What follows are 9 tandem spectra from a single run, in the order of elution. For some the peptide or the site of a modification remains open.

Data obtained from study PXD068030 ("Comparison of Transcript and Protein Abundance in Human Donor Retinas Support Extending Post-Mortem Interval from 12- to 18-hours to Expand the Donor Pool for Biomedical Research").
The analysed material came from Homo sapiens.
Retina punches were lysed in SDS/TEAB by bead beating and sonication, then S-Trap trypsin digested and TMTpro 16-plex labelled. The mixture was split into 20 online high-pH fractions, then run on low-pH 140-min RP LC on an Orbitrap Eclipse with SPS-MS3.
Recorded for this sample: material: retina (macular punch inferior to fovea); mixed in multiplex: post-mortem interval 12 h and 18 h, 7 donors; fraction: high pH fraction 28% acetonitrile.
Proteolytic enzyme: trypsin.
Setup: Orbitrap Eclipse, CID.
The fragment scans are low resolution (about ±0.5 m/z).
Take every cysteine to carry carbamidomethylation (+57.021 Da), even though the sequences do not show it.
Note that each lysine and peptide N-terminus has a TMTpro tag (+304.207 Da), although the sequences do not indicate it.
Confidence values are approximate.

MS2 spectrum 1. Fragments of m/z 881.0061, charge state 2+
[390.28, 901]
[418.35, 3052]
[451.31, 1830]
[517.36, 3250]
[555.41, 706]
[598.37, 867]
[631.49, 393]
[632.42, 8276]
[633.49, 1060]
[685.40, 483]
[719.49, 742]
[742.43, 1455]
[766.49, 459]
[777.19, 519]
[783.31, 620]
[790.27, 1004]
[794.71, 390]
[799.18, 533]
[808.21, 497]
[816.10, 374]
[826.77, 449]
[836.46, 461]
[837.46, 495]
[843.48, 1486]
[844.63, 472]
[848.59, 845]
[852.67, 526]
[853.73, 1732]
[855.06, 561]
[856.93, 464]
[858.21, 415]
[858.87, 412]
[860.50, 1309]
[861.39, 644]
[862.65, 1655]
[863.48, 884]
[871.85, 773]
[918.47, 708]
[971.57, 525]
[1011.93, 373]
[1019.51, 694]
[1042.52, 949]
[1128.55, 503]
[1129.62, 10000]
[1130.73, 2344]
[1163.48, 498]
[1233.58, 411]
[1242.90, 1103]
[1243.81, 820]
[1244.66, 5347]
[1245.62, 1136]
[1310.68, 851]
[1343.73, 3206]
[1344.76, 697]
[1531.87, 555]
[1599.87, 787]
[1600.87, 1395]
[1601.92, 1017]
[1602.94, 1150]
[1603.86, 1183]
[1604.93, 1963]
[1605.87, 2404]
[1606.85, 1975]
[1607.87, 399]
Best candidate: IVN(deam)SAQTGSFK
Confidence: secure
Modified residues: deamidation on N3; Elemental formula: C66[13C]14H131N15[15N]4O24; Theoretical neutral mass: 1759.9965 Da; Source protein: ATP synthase F(0) complex subunit g, mitochondrial (ATP5MG, O75964); Observed mass: 1759.998 Da
Fragment annotation: 451.31 y1+; 598.37 y2+; 685.40 y3+; 742.43 y4+; 843.48 y5+; 971.57 y6+; 1042.52 y7+; 1129.62 y8+; 1244.66 y9+; 1343.73 y10+; 418.35 b1+; 517.36 b2+; 632.42 b3+; 719.49 b4+; 918.47 b6+; 1019.51 b7+; 1163.48 b9+; 1310.68 b10+; 390.28 a1+; 633.49 b3+ isotope; 844.63 y5+ isotope; 1130.73 y8+ isotope; 1245.62 y9+ isotope; 1344.76 y10+ isotope

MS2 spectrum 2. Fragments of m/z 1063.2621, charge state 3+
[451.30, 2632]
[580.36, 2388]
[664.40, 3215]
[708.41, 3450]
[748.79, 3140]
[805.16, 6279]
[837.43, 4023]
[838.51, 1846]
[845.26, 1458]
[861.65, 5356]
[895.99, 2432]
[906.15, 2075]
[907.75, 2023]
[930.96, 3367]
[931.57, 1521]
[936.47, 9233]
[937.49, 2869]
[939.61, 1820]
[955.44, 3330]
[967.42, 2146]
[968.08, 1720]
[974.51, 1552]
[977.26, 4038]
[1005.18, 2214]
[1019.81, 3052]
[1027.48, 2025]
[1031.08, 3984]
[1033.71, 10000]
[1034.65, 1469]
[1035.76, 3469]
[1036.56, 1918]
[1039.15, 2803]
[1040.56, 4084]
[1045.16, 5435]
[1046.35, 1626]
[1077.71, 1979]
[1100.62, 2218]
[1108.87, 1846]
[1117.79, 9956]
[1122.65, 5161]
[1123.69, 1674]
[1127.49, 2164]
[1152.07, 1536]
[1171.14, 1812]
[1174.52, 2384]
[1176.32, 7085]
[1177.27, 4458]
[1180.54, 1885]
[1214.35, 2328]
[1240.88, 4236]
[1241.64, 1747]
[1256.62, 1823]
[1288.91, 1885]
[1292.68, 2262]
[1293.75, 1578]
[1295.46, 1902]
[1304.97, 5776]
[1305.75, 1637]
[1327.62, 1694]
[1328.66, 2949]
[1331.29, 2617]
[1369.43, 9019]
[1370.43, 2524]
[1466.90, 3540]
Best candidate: AVDHIN(deam)STIAPALISSGLSVVEQEK
Confidence: probable
Modified residues: deamidation on N6; Elemental formula: C128[13C]14H237N31[15N]4O46; Theoretical neutral mass: 3186.7633 Da; Source protein: Gamma-enolase (ENO2, P09104); Observed mass: 3186.764 Da
Fragment annotation: 451.30 y1+; 580.36 y2+; 708.41 y3+; 837.43 y4+; 936.47 y5+; 1035.76 y6+; 1122.65 y7+; 1292.68 y9+; 1466.90 y11+; 930.96 y15++; 1174.52 y20++; 955.44 b6+; 1256.62 b9+; 1327.62 b10+; 664.40 b10++; 748.79 b12++; 805.16 b13++; 861.65 b14++; 977.26 b17++; 1033.71 b18++; 1176.32 b21++; 1240.88 b22++; 1304.97 b23++; 1369.43 b24++; 895.99 b15-H2O++; 939.61 b16-H2O++; 968.08 b17-H2O++; 838.51 y4+ isotope; 1123.69 y7+ isotope; 1293.75 y9+ isotope

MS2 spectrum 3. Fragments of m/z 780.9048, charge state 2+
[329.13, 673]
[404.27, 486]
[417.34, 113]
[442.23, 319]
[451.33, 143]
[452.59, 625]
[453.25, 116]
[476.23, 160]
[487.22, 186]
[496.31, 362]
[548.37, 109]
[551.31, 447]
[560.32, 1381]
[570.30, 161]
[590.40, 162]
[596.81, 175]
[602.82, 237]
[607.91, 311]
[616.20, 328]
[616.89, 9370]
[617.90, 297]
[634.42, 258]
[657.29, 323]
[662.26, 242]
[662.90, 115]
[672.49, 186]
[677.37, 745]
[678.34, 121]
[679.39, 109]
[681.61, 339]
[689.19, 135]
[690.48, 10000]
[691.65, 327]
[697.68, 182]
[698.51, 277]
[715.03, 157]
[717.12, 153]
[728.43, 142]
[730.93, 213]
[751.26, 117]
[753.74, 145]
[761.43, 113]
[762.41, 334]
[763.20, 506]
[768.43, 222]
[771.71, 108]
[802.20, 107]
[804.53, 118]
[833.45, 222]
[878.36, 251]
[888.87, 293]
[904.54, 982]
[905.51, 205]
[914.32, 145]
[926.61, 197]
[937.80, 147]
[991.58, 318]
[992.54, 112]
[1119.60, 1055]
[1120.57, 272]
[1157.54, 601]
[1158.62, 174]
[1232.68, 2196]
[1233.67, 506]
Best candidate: VWGDAASQIFY
Confidence: secure
Modified residues: only the fixed ones; Elemental formula: C68[13C]7H106N14[15N]2O20; Theoretical neutral mass: 1559.7945 Da; Source protein: Sodium- and chloride-dependent glycine transporter 1 (SLC6A9, P48067); Observed mass: 1559.795 Da; Cleavage: one end was not made by the enzyme
Fragment annotation: 329.13 y2+; 442.23 y3+; 570.30 y4+; 657.29 y5+; 1157.54 y10+; 404.27 b1+; 762.41 b4+; 833.45 b5+; 904.54 b6+; 991.58 b7+; 1119.60 b8+; 1232.68 b9+; 905.51 b6+ isotope; 992.54 b7+ isotope; 1120.57 b8+ isotope; 1158.62 y10+ isotope; 1233.67 b9+ isotope

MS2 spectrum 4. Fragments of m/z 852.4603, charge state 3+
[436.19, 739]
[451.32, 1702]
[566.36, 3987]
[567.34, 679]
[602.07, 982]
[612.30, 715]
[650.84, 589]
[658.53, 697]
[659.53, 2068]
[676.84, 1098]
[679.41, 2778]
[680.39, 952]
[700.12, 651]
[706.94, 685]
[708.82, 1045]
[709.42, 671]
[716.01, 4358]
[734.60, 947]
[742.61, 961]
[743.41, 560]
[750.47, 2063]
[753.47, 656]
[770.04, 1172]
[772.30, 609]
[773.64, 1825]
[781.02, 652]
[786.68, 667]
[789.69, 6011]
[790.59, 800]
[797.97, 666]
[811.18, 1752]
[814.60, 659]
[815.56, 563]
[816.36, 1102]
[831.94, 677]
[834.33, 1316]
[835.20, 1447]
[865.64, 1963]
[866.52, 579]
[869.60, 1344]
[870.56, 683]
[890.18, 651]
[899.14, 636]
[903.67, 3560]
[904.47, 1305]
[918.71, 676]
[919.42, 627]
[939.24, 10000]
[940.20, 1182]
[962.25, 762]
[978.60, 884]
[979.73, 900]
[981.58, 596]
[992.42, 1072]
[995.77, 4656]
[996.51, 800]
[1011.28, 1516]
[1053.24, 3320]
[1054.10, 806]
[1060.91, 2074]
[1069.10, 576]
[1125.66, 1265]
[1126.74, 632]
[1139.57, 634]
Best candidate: IGHEN(deam)GEFQIFLDALDK
Confidence: probable
Modified residues: deamidation on N5; Elemental formula: C104[13C]14H181N23[15N]4O35; Theoretical neutral mass: 2554.3564 Da; Source protein: Carbonic anhydrase 3 (CA3, P07451); Observed mass: 2554.359 Da
Fragment annotation: 451.32 y1+; 566.36 y2+; 679.41 y3+; 750.47 y4+; 865.64 y5+; 978.60 y6+; 1125.66 y7+; 612.30 b3+; 659.53 b9++; 716.01 b10++; 789.69 b11++; 903.67 b13++; 939.24 b14++; 995.77 b15++; 1053.24 b16++; 567.34 y2+ isotope; 680.39 y3+ isotope; 866.52 y5+ isotope; 1126.74 y7+ isotope

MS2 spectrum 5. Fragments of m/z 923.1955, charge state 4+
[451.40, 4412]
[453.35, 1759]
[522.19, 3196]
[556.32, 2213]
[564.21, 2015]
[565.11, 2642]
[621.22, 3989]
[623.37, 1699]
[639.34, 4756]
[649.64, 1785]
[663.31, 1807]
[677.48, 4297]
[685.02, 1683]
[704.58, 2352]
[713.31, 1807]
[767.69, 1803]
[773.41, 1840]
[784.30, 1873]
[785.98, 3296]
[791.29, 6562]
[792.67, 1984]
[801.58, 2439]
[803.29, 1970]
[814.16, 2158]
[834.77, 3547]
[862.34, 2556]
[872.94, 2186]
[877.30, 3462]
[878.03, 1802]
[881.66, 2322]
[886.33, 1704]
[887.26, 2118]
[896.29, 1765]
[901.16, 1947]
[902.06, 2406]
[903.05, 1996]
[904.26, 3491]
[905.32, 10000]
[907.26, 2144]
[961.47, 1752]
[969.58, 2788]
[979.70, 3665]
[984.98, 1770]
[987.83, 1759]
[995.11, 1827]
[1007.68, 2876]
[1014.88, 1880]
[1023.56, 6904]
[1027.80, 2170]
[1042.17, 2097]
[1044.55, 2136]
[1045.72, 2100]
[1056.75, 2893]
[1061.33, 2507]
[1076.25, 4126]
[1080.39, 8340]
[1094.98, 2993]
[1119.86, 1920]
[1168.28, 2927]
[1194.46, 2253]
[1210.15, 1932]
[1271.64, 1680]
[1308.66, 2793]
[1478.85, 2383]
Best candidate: GHTELDTAFMYSDGQSETILGGLGLGLGGGDCR as its M+1 isotope
Confidence: probable
Modified residues: only the fixed ones; Elemental formula: C150[13C]7H247N41[15N]2O55S2; Theoretical neutral mass: 3687.7470 Da; Source protein: Aflatoxin B1 aldehyde reductase member 2 (AKR7A2, O43488); Observed mass: 3688.753 Da (M+1 peak)
Fragment annotation: 564.21 y5+; 621.22 y6+; 791.29 y8+; 904.26 y9+; 961.47 y10+; 704.58 b10++; 785.98 b11++; 979.70 b15++; 1194.46 b19++

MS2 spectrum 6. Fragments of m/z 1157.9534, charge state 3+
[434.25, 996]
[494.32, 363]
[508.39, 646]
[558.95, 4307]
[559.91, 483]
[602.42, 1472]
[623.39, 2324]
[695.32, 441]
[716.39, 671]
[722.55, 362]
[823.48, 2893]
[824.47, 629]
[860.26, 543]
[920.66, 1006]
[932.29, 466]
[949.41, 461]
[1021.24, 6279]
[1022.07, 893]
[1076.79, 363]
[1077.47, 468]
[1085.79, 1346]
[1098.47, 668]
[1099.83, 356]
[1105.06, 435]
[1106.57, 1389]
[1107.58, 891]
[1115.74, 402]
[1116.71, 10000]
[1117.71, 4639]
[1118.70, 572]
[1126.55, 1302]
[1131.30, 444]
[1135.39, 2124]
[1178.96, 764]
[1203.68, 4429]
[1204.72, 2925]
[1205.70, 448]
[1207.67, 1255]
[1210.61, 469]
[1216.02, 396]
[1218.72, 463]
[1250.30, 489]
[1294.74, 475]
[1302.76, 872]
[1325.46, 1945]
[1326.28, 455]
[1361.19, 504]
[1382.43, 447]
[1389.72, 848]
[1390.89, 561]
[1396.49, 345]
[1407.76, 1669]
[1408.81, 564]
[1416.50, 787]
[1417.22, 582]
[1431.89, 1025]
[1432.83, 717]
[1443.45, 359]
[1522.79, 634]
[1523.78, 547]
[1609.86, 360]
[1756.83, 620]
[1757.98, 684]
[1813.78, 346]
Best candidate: EPLFESVTSLDSFGNLEVSPPVTVN(deam)GK
Confidence: secure
Modified residues: deamidation on N25; Elemental formula: C144[13C]14H249N31[15N]4O51; Theoretical neutral mass: 3470.8318 Da; Source protein: Protein-arginine deiminase type-2 (PADI2, Q9Y2J8); Observed mass: 3470.838 Da
Fragment annotation: 508.39 y2+; 623.39 y3+; 722.55 y4+; 823.48 y5+; 1116.71 y8+; 558.95 y8++; 1203.68 y9+; 602.42 y9++; 1302.76 y10+; 1431.89 y11+; 716.39 y11++; 932.29 y15++; 434.25 b1+; 920.66 b5+; 1106.57 b7+; 1207.67 b8+; 1294.74 b9+; 1407.76 b10+; 1522.79 b11+; 1609.86 b12+; 1756.83 b13+; 1813.78 b14+; 1021.24 b16++; 1085.79 b17++; 1135.39 b18++; 1325.46 b22++; 1389.72 b10-H2O+; 1126.55 b18-H2O++ or b18-NH3++; 824.47 y5+ isotope; 1107.58 b7+ isotope; 1117.71 y8+ isotope; 1204.72 y9+ isotope; 1390.89 b10-H2O+ isotope; 1408.81 b10+ isotope; 1432.83 y11+ isotope; 1523.78 b11+ isotope; 1757.98 b13+ isotope

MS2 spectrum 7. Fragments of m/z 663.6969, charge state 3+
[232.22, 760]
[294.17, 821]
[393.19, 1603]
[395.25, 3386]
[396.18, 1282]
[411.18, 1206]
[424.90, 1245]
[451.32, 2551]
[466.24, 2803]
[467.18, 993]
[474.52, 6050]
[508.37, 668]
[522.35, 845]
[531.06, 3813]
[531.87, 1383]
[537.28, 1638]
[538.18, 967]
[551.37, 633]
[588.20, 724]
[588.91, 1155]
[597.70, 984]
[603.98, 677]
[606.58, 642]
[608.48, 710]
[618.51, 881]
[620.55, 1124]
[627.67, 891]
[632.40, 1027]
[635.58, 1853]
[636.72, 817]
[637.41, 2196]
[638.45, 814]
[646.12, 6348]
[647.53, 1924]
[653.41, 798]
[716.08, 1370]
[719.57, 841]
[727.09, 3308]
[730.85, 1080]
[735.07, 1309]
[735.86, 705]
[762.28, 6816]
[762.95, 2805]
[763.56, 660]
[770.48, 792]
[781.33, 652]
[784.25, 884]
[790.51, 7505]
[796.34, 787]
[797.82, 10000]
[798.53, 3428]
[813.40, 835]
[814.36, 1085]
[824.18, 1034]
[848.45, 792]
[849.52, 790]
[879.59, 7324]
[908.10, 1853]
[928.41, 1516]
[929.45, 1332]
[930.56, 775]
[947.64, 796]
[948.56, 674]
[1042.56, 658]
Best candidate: TLSELVLDFEAAYGR as its M+1 isotope
Confidence: probable
Modified residues: only the fixed ones; Elemental formula: C84[13C]7H143N19[15N]2O28; Theoretical neutral mass: 1987.0587 Da; Source protein: Tubulinyl-Tyr carboxypeptidase 1 (VASH1, Q7L8A9); Observed mass: 1988.069 Da (M+1 peak)
Fragment annotation: 232.22 y2+; 395.25 y3+; 466.24 y4+; 537.28 y5+; 813.40 y7+; 928.41 y8+; 627.67 y11++; 848.45 b5+; 947.64 b6+; 474.52 b6++; 531.06 b7++; 762.28 b11++; 797.82 b12++; 796.34 y7-NH3+; 618.51 y11-H2O++; 1042.56 b7-H2O+; 396.18 y3+ isotope; 467.18 y4+ isotope

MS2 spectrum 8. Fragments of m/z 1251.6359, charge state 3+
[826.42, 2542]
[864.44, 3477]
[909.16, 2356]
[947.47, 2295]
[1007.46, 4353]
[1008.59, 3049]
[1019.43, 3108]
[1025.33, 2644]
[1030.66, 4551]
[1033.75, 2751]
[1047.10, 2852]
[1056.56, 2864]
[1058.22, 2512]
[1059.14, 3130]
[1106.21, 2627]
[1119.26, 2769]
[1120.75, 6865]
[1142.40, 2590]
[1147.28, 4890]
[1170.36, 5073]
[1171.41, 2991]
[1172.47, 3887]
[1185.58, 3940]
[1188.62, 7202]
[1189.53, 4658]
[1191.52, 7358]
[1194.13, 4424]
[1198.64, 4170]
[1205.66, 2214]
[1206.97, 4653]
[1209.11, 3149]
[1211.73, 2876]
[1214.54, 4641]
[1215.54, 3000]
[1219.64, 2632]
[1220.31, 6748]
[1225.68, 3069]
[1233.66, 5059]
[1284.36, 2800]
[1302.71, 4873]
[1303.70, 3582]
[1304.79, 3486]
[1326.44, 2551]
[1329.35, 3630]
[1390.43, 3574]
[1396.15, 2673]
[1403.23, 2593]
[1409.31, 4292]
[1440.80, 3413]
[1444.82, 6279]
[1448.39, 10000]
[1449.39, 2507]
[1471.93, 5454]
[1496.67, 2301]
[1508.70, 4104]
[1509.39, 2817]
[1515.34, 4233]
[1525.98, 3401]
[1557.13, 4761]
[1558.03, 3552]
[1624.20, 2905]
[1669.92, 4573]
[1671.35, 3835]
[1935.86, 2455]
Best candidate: AGGLGINLATADVVILYDSDWN(deam)PQVDLQAM(ox)DR as its M+1 isotope
Confidence: outside chance
Alternatives: AGGLGIN(deam)LATADVVILYDSDWNPQVDLQAM(ox)DR as its M+1 isotope (outside chance); AGGLGINLATADVVILYDSDWNPQVDLQAM(ox)DR as its M+2 isotope (outside chance)
Either deamidation, or the instrument picked a heavier isotope.
Observed mass: 3751.886 Da (M+1 peak)
Fragment annotation, assuming the first: 864.44 y7+; 1188.62 y10+; 1669.92 b15+; 1444.82 b25++; 1189.53 y10+ isotope

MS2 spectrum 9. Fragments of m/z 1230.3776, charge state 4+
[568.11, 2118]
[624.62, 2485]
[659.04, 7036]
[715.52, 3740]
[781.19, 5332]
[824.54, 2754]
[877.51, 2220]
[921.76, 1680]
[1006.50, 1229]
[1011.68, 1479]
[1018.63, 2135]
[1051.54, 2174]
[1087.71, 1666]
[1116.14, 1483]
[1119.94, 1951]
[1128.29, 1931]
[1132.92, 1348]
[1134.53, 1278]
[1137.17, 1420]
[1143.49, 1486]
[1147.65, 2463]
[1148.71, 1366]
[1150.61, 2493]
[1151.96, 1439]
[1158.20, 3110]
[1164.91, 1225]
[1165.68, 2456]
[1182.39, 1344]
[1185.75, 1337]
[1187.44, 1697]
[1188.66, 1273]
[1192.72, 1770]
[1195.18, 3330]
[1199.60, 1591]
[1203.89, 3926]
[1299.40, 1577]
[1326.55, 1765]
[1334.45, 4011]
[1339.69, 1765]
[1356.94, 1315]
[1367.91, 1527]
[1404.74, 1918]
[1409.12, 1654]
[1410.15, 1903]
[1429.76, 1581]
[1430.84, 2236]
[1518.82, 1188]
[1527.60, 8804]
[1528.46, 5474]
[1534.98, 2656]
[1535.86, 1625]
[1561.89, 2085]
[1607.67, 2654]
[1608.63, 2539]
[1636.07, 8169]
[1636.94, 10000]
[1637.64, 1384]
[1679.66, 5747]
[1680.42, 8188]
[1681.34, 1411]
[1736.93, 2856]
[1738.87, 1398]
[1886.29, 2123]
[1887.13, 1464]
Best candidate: GSLSVEEQLSLISGCPNIQEAVEGAMHIQECVPEDLELK as its M+1 isotope
Confidence: favoured
Alternatives: GSLSVEEQLSLISGCPNIQEAVEGAMHIQ(deam)ECVPEDLELK (outside chance); GSLSVEEQLSLISGCPN(deam)IQEAVEGAMHIQECVPEDLELK (outside chance)
Either deamidation, or the instrument picked a heavier isotope.
Source protein: Lambda-crystallin homolog (CRYL1, Q9Y2S2); Observed mass: 4917.481 Da (M+1 peak)
Fragment annotation, assuming the first: 921.76 y5+; 1147.65 y7+; 1527.60 y24++; 1018.63 y24+++; 1607.67 y25++; 1636.07 y26++; 1679.66 y27++; 1119.94 y27+++; 1195.18 y29+++; 877.51 b6+; 1006.50 b7+; 1134.53 b8+; 1334.45 b10+; 781.19 b12++; 1886.29 b32++; 1429.76 b11-H2O+; 1430.84 b11-NH3+; 1148.71 y7+ isotope